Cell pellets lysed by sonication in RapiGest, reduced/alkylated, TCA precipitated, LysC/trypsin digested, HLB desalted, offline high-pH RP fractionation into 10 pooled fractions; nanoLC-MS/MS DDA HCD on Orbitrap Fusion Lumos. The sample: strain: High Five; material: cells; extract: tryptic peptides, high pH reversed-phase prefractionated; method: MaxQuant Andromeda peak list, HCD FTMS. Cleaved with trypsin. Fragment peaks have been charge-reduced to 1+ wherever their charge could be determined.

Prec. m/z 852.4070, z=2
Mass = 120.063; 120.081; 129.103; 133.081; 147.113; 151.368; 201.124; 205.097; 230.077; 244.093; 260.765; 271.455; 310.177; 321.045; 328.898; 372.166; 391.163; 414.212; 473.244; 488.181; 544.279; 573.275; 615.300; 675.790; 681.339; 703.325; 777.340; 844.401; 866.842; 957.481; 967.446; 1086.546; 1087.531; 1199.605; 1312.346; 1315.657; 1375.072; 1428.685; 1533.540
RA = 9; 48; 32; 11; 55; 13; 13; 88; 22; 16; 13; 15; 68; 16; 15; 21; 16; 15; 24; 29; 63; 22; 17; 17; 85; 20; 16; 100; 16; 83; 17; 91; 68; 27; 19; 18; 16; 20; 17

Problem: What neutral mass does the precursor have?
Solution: From (m/z − 1.00728) × 2 we get 1702.799 Da.

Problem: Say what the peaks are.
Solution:
- 120.081: Imm-F
- 129.103: y(1)-H2O+
- 147.113: y(1)+
- 205.097: b(2)+
- 230.077: internal DN
- 244.093: internal GAD
- 310.177: y(2)+
- 372.166: internal YHA
- 391.163: b(4)+
- 414.212: internal IYH
- 473.244: y(3)+
- 488.181: b(5)-NH3+
- 544.279: y(4)+
- 681.339: y(5)+
- 844.401: y(6)+
- 957.481: y(7)+
- 1199.605: y(9)+
- 1428.685: y(11)+

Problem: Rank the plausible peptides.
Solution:
1. FGADNLEIYHAYYK 99%

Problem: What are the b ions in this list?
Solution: b2 and b4.

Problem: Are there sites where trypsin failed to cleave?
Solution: Missed cleavages: none.

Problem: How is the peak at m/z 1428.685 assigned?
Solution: m/z 1428.685 is labelled y(11)+, which refers to the last 11 residues (DNLEIYHAYYK), charge 1+.

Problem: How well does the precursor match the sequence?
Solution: The error is +0.2 ppm relative to the theoretical m/z of 852.4068.